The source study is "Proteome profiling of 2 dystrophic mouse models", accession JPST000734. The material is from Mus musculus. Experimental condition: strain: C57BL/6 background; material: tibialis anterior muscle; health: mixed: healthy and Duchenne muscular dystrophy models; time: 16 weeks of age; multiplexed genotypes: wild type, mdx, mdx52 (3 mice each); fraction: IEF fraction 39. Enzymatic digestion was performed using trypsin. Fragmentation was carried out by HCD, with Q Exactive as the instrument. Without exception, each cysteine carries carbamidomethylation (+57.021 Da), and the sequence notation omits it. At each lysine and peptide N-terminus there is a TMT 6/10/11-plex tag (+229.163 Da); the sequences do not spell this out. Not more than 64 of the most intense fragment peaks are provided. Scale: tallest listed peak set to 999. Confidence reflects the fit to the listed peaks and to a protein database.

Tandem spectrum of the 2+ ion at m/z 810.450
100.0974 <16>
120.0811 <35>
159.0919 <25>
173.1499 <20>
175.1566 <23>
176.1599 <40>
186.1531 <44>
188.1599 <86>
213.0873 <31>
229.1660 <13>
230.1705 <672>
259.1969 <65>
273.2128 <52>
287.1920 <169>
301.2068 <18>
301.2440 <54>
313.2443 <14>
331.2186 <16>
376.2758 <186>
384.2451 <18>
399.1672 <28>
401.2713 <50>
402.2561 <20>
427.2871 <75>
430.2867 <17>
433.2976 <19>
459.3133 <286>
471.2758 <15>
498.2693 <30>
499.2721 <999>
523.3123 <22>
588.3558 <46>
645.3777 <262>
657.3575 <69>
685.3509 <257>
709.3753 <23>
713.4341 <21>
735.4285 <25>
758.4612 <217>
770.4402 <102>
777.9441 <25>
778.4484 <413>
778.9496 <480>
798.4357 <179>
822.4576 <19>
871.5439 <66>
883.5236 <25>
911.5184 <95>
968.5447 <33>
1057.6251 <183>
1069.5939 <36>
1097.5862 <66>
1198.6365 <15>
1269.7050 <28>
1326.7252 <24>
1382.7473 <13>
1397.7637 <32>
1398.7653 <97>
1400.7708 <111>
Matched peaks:
159.0919 imm. W
230.1705 tag ion
259.1969 a1
287.1920 b1
376.2758 y1
384.2451 b2
399.1672 int. PDW
459.3133 y2-CH4SO
471.2758 a3
499.2721 b3
523.3123 y2
588.3558 y3-CH4SO
645.3777 y4-CH4SO
657.3575 a4
685.3509 b4
709.3753 y4
758.4612 y5-CH4SO
770.4402 a5
778.4484 parent-CH4SO++
778.9496 parent-CH4SO++ 13C
798.4357 b5
822.4576 y5
871.5439 y6-CH4SO
883.5236 a6
911.5184 b6
968.5447 b7
1057.6251 y7-CH4SO
1069.5939 a8
1097.5862 b8
1269.7050 y9-CH4SO
Candidates:
1) GPDWILGEM[+15.9949]K (99%)
Modified residues: oxidation on M9; Species: Mus musculus; Precursor neutral mass: 1618.885 Da